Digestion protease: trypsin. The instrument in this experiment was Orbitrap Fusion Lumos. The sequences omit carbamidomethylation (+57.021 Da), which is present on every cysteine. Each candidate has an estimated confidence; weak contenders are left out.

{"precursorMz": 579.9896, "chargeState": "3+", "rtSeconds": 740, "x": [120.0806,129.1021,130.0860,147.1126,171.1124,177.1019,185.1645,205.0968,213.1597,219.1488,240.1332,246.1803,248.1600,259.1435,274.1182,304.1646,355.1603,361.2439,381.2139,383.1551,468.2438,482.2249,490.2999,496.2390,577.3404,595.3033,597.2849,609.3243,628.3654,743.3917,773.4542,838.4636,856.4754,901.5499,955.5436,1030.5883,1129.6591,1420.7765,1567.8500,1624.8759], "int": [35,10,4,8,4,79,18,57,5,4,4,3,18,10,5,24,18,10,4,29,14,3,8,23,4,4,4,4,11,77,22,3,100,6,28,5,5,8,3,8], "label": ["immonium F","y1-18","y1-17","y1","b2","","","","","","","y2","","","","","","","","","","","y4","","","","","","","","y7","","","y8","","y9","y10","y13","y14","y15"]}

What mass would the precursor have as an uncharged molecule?
Using (m/z − 1.00728) × 3, the mass is 1736.947 Da.

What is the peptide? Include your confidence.
LGFGSFVEKPVSPFVK
How sure: 99%

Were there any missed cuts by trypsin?
The peptide contains none.